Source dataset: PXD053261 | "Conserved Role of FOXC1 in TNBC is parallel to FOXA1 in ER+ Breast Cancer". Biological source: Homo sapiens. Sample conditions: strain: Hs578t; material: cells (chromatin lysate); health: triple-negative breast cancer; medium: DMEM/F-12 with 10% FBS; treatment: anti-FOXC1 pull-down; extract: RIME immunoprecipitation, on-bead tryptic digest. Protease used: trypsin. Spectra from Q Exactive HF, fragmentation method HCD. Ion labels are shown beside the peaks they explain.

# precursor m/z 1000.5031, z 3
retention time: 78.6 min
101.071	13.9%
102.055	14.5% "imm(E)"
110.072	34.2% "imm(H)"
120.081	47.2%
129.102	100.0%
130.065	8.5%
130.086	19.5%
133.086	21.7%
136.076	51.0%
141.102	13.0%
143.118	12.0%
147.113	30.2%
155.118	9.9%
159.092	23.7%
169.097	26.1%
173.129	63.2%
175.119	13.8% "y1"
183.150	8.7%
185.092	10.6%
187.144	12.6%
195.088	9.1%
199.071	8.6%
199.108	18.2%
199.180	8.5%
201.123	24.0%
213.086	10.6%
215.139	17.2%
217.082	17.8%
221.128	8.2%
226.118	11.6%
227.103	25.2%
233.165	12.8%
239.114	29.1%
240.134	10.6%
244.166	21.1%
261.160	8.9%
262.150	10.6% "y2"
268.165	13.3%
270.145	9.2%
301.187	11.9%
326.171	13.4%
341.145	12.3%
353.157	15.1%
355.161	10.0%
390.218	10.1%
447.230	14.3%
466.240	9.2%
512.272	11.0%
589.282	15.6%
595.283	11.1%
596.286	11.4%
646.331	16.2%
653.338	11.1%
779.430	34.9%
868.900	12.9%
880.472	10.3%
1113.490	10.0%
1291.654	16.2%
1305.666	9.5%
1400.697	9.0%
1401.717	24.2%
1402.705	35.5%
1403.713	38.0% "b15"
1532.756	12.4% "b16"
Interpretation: NVGESVAAALSPLGIEVDIDVEHGGKRSR with an aluminium ion in place of three protons (+23.958 Da) (unlocalised) - 0.40
Precursor neutral mass: 2998.487 Da